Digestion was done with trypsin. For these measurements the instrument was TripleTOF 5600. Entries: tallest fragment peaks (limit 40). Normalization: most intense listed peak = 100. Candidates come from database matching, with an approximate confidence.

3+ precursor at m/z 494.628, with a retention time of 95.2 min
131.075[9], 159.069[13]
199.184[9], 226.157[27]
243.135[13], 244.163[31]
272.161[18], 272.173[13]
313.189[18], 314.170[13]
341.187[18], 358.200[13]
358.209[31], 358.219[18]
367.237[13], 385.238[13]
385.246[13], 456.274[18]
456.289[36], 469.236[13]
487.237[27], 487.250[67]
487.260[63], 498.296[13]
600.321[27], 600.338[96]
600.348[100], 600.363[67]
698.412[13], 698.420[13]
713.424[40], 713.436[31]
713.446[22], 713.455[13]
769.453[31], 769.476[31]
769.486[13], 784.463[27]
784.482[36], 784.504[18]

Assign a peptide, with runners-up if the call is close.
* SALLALEALIENPK	confident

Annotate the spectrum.
600.338 (y5) | 487.250 (y4) | 713.424 (y6) | 456.289 (b5) | 244.163 (y2) | 358.209 (y3) | 769.453 (b8) | 226.157 (y2-H2O) | 784.463 (y7) | 272.161 (b3) | 341.187 (y3-NH3) | 243.135 (internal-LE) | 314.170 (internal-ALE) | 367.237 (b4-H2O) | 385.246 (b4) | 469.236 (y4-H2O) | 698.412 (b7)